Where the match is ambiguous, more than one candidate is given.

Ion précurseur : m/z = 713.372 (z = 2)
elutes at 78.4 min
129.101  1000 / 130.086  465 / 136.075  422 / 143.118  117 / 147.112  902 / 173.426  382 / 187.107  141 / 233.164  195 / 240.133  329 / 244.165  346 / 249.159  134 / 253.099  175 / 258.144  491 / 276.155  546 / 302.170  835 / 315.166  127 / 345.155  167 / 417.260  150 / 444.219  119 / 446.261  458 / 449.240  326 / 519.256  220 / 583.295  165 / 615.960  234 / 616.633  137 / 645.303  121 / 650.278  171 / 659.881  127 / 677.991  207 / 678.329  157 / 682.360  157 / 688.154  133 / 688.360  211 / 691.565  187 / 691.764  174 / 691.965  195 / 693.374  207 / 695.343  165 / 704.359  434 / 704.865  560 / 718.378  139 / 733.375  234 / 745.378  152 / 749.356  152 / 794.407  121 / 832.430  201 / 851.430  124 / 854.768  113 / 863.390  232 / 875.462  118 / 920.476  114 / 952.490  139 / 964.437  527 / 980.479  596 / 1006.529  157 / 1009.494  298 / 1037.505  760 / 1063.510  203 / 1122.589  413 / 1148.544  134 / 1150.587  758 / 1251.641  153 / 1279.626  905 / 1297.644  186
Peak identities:
y1 +K 147.112
y2 +E 276.155
y4 +GL 446.261
y7 +TGE 733.375
y9 +FE 1009.494
y10++ +R 583.295
b3 +FIR 417.260
b5 +FE 693.374
b6 +T 794.407
b7 +G 851.430
b8 +E 980.479
b9 +G 1037.505
b9++ 519.256
b10 +L 1150.587
b11 +E 1279.626
y1-H2O 129.101
y1-NH3 130.086
y2-H2O 258.144
y10-NH3 1148.544
a2 233.164
a8 952.490
a10 1122.589
a11 1251.641
prec-H2O++ 704.359
prec-NH3++ 704.865
Rank 1: FIRFETGEGLEK (0.99)
Mods: none
Theoretical neutral mass: 1424.7300 Da
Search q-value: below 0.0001
Precursor neutral mass: 1424.729 Da
Order not fixed by the main ion series: F1-I2, F4-E5

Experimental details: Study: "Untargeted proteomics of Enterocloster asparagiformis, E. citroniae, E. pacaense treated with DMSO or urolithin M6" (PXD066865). Experimental condition: material: cell lysate; treatment: vehicle (DMSO); time: 4 h. Digestion protease: trypsin. Spectra from Orbitrap Fusion.